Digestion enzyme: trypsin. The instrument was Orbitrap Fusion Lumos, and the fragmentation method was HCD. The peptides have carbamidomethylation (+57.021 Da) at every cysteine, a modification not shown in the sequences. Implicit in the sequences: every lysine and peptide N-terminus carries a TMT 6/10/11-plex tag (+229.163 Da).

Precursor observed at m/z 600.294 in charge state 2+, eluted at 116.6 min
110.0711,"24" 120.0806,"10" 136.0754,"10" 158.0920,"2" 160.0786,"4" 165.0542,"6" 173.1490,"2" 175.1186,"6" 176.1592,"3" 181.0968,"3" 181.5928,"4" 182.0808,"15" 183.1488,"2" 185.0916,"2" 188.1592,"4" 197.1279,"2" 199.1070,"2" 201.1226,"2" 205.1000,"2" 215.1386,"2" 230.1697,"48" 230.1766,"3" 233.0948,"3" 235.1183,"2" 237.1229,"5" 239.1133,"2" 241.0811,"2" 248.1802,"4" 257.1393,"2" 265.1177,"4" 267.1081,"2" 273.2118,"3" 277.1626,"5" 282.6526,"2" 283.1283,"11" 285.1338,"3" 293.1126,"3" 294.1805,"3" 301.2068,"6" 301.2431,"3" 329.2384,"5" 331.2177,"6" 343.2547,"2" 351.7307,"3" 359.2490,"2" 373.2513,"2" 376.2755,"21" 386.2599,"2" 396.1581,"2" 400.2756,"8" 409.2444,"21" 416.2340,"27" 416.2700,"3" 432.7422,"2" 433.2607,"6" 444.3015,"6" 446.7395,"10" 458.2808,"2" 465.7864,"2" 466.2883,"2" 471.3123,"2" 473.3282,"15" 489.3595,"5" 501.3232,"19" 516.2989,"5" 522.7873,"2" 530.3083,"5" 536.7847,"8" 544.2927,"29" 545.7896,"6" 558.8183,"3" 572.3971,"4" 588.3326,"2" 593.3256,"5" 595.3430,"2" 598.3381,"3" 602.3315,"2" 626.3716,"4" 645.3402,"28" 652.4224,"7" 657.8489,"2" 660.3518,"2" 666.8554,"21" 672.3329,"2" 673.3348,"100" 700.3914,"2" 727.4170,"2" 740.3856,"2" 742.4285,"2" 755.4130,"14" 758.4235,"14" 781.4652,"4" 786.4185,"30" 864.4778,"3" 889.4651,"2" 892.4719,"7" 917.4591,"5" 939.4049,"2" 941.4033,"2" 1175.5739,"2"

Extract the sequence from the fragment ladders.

Converting the precursor at m/z 600.294 (2+) to neutral mass gives 1198.573 Da.

b series | from N-terminus | start H+ (1.007):
b1 301.2068: +300.1995 = A with the terminal +229.16
b2 416.2340: +115.0272 = D
b3 544.2927: +128.0587 = Q
b4 673.3348: +129.0421 = E
b5 786.4185: +113.0837 = L/I
b6 917.4591: +131.0406 = M
Difference between MH+ less water and the last b ion: 264.11 = a gap consistent with T + Y

Result: ADQELM<gap 264.11>, incomplete where a mass is shown. L is written for L/I.

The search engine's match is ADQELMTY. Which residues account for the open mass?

Gap 264.11 -> TY (264.111)
Calculated mass 1198.574 Da; observed 1198.573 Da.

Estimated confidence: almost certain
Fragment ions: 182.08 [y1+] | 283.13 [y2+] | 301.21 [b1+] | 416.23 [b2+] | 544.29 [b3+] | 673.33 [b4+] | 786.42 [b5+] | 917.46 [b6+] | 265.12 [y2-H2O+] | 396.16 [y3-H2O+] | 273.21 [a1+] | 516.30 [a3+] | 645.34 [a4+] | 758.42 [a5+] | 889.47 [a6+] | 136.08 [Y immonium] | 230.17 [tag ion]